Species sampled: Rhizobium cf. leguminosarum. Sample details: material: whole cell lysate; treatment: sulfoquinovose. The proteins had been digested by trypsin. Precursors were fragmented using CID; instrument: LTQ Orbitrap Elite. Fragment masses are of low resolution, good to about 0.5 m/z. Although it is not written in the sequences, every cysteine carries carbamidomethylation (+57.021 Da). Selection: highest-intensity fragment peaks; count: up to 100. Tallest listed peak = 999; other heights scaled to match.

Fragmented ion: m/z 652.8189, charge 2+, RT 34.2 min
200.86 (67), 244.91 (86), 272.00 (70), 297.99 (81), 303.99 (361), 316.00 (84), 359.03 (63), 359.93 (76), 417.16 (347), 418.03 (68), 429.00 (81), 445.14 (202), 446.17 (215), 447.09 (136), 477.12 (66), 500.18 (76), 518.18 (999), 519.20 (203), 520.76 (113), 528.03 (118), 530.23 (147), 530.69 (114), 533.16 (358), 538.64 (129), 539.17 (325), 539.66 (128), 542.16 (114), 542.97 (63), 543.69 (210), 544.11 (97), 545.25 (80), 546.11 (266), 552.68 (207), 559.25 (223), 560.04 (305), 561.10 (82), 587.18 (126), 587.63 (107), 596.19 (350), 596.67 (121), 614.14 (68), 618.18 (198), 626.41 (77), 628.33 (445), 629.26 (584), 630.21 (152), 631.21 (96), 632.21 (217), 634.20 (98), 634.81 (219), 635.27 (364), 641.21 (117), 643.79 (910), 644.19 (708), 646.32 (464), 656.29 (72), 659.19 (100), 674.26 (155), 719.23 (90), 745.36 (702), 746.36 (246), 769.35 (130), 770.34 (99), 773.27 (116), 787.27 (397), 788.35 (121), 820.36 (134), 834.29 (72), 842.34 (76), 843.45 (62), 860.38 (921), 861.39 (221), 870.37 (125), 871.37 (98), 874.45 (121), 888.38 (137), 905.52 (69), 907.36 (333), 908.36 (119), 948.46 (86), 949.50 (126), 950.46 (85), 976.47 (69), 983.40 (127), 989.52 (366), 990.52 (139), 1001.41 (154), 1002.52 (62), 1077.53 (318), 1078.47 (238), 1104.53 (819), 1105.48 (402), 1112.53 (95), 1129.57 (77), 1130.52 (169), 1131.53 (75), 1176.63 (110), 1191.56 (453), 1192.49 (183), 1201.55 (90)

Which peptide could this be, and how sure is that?
ISDEDVQTIER [near certain]

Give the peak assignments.
303.99 y2; 417.16 y3; 518.18 y4; 646.32 y5; 745.36 y6; 860.38 y7; 989.52 y8; 1104.53 y9; 552.68 y9++; 1191.56 y10; 596.19 y10++; 316.00 b3; 445.14 b4; 560.04 b5; 659.19 b6; 787.27 b7; 888.38 b8; 1001.41 b9; 1130.52 b10; 500.18 y4-H2O; 842.34 y7-H2O; 297.99 b3-H2O; 542.16 b5-H2O; 641.21 b6-H2O; 769.35 b7-H2O; 870.37 b8-H2O; 983.40 b9-H2O; 1112.53 b10-H2O; 643.79 precursor-H2O++; 418.03 y3 M+1; 519.20 y4 M+1; 561.10 b5 M+1; 746.36 y6 M+1; 788.35 b7 M+1; 861.39 y7 M+1; 990.52 y8 M+1; 1002.52 b9 M+1; 1105.48 y9 M+1; 1131.53 b10 M+1; 1192.49 y10 M+1

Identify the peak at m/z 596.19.
m/z 596.19 is y10++: the last 10 residues (SDEDVQTIER), charge 2+.

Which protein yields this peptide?
Dihydroxy-acid dehydratase (ilvD, B5ZZ62, Rhizobium leguminosarum), residues 176 to 186; it is shared, with other genes numbering 1.